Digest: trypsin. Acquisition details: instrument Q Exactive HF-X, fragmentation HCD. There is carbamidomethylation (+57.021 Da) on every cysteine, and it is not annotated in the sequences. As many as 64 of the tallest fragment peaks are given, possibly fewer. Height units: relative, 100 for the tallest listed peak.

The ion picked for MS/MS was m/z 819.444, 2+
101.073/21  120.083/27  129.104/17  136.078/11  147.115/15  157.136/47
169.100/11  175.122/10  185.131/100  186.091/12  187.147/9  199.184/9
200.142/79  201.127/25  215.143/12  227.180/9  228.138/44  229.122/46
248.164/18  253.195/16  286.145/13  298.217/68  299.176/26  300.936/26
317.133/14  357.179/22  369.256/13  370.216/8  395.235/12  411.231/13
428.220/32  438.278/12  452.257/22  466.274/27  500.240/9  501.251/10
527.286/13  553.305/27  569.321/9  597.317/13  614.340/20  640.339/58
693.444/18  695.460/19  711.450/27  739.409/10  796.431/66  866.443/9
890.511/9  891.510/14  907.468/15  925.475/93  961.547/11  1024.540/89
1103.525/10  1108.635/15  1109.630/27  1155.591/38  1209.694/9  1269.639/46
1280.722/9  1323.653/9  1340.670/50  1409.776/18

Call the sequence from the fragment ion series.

Given a precursor m/z of 819.444 and a charge of 2+, the neutral mass equals 1636.873 Da.

We read the y series from the C-terminus, starting from water plus a proton (19.018):
y1 147.115: +128.097 = K
y2 248.164: +101.049 = T
y3 395.235: +147.071 = F
y4 452.257: +57.022 = G
y5 553.305: +101.048 = T
y6 640.339: +87.034 = S
y7 739.409: +99.070 = V
y8 796.431: +57.022 = G
y9 925.475: +129.044 = E
y10 1024.540: +99.065 = V
y11 1155.591: +131.051 = M
y12 1269.639: +114.048 = N
y13 1340.670: +71.031 = A
From the final y ion to the full peptide (MH+): 297.21 = an unresolved gap

b-ion series, N-terminus onward, starting at 1.007 (a proton):
b2 185.131: +184.124 = perhaps A + L/I (order unknown)
b3 298.217: +113.086 = L/I
b4 369.256: +71.039 = A
b6 614.340: +245.084 = perhaps M + N (order unknown)

Together the steps give <184.124>LANMVEGVSTGFTK, with each open stretch written as its mass. Any L could be I.

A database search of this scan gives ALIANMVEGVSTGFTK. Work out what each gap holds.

184.124 Da is AL, whose residues add up to 184.121.
Its calculated mass is 1636.849 Da, and the precursor gives 1636.873.

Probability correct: 0.99
Fragment matches: 120.083 = F immonium, 129.104 = y1-H2O+, 147.115 = y1+, 157.136 = a2+, 185.131 = b2+, 186.091 = internal AN, 199.184 = internal LI-CO, 201.127 = internal VE-CO, 227.180 = internal LI, 229.122 = internal VE, 248.164 = y2+, 286.145 = internal VEG, 298.217 = b3+, 299.176 = internal IAN, 317.133 = internal ANM, 369.256 = b4+, 395.235 = y3+, 452.257 = y4+, 466.274 = b5-NH3+, 553.305 = y5+, 597.317 = b6-NH3+, 614.340 = b6+, 640.339 = y6+, 739.409 = y7+, 796.431 = y8+, 907.468 = y9-H2O+, 925.475 = y9+, 1024.540 = y10+, 1155.591 = y11+, 1269.639 = y12+, 1323.653 = y13-NH3+, 1340.670 = y13+